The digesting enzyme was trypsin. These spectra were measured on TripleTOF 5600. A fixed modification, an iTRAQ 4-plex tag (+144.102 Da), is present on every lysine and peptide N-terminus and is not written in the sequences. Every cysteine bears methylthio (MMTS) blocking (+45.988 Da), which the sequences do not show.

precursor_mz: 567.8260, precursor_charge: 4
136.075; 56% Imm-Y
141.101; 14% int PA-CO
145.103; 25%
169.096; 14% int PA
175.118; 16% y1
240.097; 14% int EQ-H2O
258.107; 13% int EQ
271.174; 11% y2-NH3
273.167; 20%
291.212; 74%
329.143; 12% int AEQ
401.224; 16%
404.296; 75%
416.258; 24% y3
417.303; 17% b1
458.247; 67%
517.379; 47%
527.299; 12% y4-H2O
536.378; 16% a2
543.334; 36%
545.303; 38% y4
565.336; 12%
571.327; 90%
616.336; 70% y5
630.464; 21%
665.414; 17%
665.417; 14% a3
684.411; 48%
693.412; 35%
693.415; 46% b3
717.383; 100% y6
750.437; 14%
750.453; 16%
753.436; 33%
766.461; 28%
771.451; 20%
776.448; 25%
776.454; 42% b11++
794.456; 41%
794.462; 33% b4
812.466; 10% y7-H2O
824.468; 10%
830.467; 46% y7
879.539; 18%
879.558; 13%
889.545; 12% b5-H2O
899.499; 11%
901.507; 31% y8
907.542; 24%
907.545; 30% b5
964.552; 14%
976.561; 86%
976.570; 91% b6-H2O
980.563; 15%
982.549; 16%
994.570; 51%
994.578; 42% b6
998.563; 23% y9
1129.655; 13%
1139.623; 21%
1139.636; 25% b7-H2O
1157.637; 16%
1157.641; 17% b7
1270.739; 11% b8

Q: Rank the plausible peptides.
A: {"KFETLSYLPALTAEQIR": "99%"}
Apparently also in the isolation window: QQGILSAGTALLLK (3+), giving y1 291.21, b2 401.22, y2 404.30, b3 458.25, y3 517.38, b4 571.33, y4 630.46, b5 684.41, b6 771.45, b8 899.50